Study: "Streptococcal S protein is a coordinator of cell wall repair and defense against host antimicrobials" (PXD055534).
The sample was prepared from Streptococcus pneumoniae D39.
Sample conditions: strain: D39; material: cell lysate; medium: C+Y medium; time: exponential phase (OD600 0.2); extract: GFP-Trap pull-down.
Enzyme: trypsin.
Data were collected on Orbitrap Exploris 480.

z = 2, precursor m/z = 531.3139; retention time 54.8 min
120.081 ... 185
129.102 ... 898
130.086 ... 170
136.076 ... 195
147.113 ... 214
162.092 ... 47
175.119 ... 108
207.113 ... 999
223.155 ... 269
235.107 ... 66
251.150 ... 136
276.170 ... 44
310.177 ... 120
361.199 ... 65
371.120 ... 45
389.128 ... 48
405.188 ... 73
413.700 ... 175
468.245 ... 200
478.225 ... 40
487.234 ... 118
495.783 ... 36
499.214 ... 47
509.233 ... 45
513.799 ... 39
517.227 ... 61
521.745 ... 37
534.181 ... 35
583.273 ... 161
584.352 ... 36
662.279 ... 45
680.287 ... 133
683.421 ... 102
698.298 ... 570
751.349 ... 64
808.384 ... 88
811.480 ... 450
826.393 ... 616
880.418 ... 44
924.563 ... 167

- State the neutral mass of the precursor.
  Subtract 1.00728 from the m/z and multiply the result by 2: 1060.613 Da.

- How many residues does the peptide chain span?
  9 residues long.

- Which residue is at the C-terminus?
  Arginine, written R.

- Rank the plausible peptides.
  HIQVQAPIR (prob. 99%)

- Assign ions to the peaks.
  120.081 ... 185 n/a
129.102 ... 898 n/a
130.086 ... 170 n/a
136.076 ... 195 n/a
147.113 ... 214 n/a
162.092 ... 47 n/a
175.119 ... 108 y1
207.113 ... 999 n/a
223.155 ... 269 a2
235.107 ... 66 n/a
251.150 ... 136 b2
276.170 ... 44 n/a
310.177 ... 120 n/a
361.199 ... 65 b3-H2O
371.120 ... 45 n/a
389.128 ... 48 n/a
405.188 ... 73 n/a
413.700 ... 175 n/a
468.245 ... 200 n/a
478.225 ... 40 n/a
487.234 ... 118 n/a
495.783 ... 36 n/a
499.214 ... 47 n/a
509.233 ... 45 n/a
513.799 ... 39 n/a
517.227 ... 61 n/a
521.745 ... 37 n/a
534.181 ... 35 n/a
583.273 ... 161 n/a
584.352 ... 36 y5
662.279 ... 45 n/a
680.287 ... 133 n/a
683.421 ... 102 y6
698.298 ... 570 n/a
751.349 ... 64 n/a
808.384 ... 88 n/a
811.480 ... 450 y7
826.393 ... 616 n/a
880.418 ... 44 n/a
924.563 ... 167 y8

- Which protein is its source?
  Large ribosomal subunit protein bL9 (rplI, Q04HX2), residues 116 to 124.